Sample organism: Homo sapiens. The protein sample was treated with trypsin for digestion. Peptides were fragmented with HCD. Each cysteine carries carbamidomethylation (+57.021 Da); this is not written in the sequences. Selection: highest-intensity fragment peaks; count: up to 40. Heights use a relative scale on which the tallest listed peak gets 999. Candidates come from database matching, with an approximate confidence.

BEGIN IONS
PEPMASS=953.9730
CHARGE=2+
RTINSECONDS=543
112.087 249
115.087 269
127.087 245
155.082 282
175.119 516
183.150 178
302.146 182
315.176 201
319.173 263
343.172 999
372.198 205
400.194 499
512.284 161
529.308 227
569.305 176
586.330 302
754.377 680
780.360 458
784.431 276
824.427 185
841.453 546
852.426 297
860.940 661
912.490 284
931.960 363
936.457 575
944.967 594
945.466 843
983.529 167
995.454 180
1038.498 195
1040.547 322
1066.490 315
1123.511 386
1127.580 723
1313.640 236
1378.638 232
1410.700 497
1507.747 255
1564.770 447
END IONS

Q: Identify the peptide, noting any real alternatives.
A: GERGPPGESGAAGPTGPIGSR, probability 99%

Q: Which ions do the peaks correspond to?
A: Imm-R-NH3 = 112.087 | int. GP-CO = 127.087 | int. GP = 155.082 | y1 = 175.119 | y3-NH3 = 302.146 | a3 = 315.176 | y3 = 319.173 | b3 = 343.172 | a4 = 372.198 | b4 = 400.194 | y5-NH3 = 512.284 | y5 = 529.308 | y6-NH3 = 569.305 | y6 = 586.330 | y17++ = 754.377 | b8 = 780.360 | y8 = 784.431 | y9-NH3 = 824.427 | y9 = 841.453 | y19-NH3++ = 852.426 | y19++ = 860.940 | y10 = 912.490 | parent-H2O++ = 944.967 | parent-NH3++ = 945.466 | y11 = 983.529 | b11 = 995.454 | a12 = 1038.498 | y12 = 1040.547 | b12 = 1066.490 | b13 = 1123.511 | y13 = 1127.580 | y15 = 1313.640 | b16 = 1378.638 | y16 = 1410.700 | y17 = 1507.747 | y18 = 1564.770

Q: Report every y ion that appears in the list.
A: y1, y3, y5, y6, y8, y9, y10, y11, y12, y13, y15, y16, y17, y18 and y19.

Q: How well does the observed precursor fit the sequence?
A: The m/z should be 953.9719 in theory, so the error is +1.1 ppm.

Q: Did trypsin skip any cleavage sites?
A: n = 1; after R3.